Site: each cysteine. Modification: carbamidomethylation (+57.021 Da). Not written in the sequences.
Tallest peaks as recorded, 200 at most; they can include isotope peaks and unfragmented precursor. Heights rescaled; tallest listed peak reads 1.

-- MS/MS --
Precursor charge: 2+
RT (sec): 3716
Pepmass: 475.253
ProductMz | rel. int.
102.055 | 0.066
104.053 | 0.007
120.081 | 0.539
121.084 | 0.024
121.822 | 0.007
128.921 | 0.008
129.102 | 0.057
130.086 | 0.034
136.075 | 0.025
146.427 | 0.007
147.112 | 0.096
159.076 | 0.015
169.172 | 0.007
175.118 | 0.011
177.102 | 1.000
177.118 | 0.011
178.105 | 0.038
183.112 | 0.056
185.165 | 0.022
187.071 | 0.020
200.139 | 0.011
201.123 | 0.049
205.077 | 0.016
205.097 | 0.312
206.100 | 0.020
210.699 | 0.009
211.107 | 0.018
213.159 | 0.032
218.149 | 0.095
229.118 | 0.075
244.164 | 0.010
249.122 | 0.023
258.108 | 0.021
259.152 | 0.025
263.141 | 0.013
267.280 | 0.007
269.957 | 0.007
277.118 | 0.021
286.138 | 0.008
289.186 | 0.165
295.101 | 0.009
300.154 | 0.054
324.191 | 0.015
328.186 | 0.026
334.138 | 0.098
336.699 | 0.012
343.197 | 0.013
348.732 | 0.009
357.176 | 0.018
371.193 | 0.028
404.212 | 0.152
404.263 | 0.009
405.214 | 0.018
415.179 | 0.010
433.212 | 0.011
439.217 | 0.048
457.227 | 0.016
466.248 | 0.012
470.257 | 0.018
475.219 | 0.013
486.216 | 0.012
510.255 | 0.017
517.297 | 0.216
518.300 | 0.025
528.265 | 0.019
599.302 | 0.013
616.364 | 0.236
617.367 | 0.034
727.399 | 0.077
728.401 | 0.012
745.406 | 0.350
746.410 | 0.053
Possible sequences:
1) GFEVLDAAK [50%]
2) GFEVIDAAK [50%]
Measured neutral mass: 948.491 Da
Annotation for the first candidate:
- 102.055: imm(E)
- 120.081: imm(F)
- 121.084: imm(F) isotope
- 129.102: y1-18
- 130.086: y1-17
- 147.112: y1
- 159.076: internal DA-28
- 177.102: a2
- 178.105: a2 isotope
- 185.165: internal VL-28
- 187.071: internal DA
- 200.139: y2-18
- 201.123: y2-17
- 205.097: b2
- 206.100: b2 isotope
- 211.107: internal EV-18
- 213.159: internal VL
- 218.149: y2
- 229.118: internal EV
- 249.122: internal FE-28
- 258.108: internal DAA
- 259.152: y5^2
- 277.118: internal FE
- 289.186: y3
- 300.154: internal LDA
- 328.186: internal VLD
- 334.138: b3
- 371.193: internal LDAA
- 404.212: y4
- 405.214: y4 isotope
- 457.227: internal EVLD
- 466.248: precursor-18^2
- 517.297: y5
- 518.300: y5 isotope
- 616.364: y6
- 617.367: y6 isotope
- 727.399: y7-18
- 728.401: y7-18 isotope
- 745.406: y7
- 746.410: y7 isotope

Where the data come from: This sample is of Marchantia polymorpha origin. The digesting enzyme was trypsin. Instrument used: Q Exactive Plus. Fragmentation used: HCD.